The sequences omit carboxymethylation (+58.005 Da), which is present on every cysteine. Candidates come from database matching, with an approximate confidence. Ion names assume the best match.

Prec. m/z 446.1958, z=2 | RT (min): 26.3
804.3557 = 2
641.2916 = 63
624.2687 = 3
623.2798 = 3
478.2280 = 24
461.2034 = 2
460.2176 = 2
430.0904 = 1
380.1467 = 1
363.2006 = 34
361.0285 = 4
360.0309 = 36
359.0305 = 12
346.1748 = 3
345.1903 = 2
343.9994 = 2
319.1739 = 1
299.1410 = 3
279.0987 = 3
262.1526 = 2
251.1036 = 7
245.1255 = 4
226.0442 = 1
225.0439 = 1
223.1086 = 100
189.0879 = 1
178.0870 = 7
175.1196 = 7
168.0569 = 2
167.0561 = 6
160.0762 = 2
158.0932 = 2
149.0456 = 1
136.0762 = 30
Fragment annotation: 136.08 [imm Y], 158.09 [y1-NH3+], 175.12 [y1+], 189.09 [int TS], 223.11 [a2+], 245.13 [y2-NH3+], 251.10 [b2+], 262.15 [y2+], 279.10 [int YD], 345.19 [y3-H2O+], 346.17 [y3-NH3+], 363.20 [y3+], 380.15 [int YDT], 460.22 [y4-H2O+], 461.20 [y4-NH3+], 478.23 [y4+], 623.28 [y5-H2O+], 624.27 [y5-NH3+], 641.29 [y5+], 804.36 [y6+]
Sequence: SYYDTSR (0.99)
Elemental formula: C38H54N10O15
Monoisotopic mass: 890.3770 Da
Precursor mass error: +0.0 ppm
Explained intensity: 79%
Bond coverage: 6 of 6
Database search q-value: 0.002
Observed mass: 890.377 Da
Order not fixed by the main ion series: none

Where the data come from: The sample material stems from Mytilus edulis. Protease used: trypsin. Measured on Orbitrap Fusion.